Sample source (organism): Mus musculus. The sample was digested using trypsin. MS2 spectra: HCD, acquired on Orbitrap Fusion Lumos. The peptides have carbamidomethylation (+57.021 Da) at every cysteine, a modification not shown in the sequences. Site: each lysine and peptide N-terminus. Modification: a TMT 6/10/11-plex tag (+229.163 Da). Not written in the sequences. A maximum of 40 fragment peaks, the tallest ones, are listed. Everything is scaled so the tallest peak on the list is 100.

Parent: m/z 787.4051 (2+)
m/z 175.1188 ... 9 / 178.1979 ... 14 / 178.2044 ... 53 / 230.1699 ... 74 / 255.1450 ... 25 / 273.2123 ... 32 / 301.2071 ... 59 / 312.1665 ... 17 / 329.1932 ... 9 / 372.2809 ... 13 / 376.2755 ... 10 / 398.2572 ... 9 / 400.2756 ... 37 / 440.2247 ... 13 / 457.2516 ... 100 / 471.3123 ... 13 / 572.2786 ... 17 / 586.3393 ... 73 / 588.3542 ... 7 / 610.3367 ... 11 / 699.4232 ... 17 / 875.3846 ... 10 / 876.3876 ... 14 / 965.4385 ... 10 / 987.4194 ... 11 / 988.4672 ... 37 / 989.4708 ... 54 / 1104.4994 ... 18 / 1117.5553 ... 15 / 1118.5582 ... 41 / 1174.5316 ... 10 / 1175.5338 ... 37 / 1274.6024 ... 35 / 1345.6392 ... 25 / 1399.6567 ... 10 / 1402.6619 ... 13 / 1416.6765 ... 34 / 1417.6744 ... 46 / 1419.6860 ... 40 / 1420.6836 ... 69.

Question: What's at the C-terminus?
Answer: Arginine (R)

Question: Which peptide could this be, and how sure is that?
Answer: AVADISSEDQGPR, confident

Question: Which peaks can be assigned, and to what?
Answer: y1 at 175.1188; y3 at 329.1932; y4 at 457.2516; y5 at 572.2786; y8 at 875.3846; y9 at 988.4672; y11 at 1174.5316; b1 at 301.2071; b2 at 400.2756; b3 at 471.3123; b4 at 586.3393; b5 at 699.4232; b9 at 1117.5553; y2-NH3 at 255.1450; y3-NH3 at 312.1665; y4-NH3 at 440.2247; a1 at 273.2123; a2 at 372.2809; whole tag at 230.1699

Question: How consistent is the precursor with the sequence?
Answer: Theoretical m/z = 787.4046, thus error = +0.6 ppm.

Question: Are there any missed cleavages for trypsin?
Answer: No missed cleavages.

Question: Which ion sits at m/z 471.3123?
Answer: The peak at m/z 471.3123 is b3: the first 3 residues (AVA), charge 1+.

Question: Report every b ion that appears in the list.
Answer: b1, b2, b3, b4, b5 and b9.